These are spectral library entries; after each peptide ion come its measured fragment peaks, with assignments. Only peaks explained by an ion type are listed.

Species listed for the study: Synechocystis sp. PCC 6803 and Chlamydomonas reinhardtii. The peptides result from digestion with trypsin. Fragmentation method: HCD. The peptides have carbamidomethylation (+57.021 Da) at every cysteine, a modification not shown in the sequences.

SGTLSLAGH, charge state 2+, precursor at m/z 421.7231
156.076;100 "y1"
213.098;63 "y2"
228.097;25 "b3-H2O"
246.108;24 "b3"
284.135;59 "y3"
369.200;23 "y8-H2O(2+)"
484.251;78 "y5"
597.333;37 "y6"
Confidence: 99%

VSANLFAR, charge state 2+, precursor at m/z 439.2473
159.112;31 "a2"
169.097;13 "b2-H2O"
187.107;17 "b2"
393.224;19 "y3"
506.311;14 "y4"
620.350;30 "y5"
691.387;73 "y6"
778.418;100 "y7"
Confidence: 99%

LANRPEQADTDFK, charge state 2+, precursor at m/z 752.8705
120.081;25 "imm F"
129.102;25 "y1-H2O"
130.086;13 "y1-NH3"
147.112;31 "y1"
157.133;4 "a2"
185.128;5 "b2"
276.170;4 "y2-H2O"
294.181;55 "y2"
405.215;4 "b7(2+)"
409.207;6 "y3"
455.272;8 "b4"
498.250;5 "b9(2+)"
510.254;15 "y4"
606.288;4 "b11(2+)"
625.280;3 "y5"
660.812;3 "y11(2+)"
681.365;10 "b6"
696.316;4 "y6"
743.865;9 "prec-H2O(2+)"
809.424;8 "b7"
880.462;9 "b8"
995.489;43 "b9"
1050.477;10 "y9"
1096.534;6 "b10"
1194.544;4 "b11-NH3"
1211.562;100 "b11"
1358.635;15 "b12"
Confidence: 99%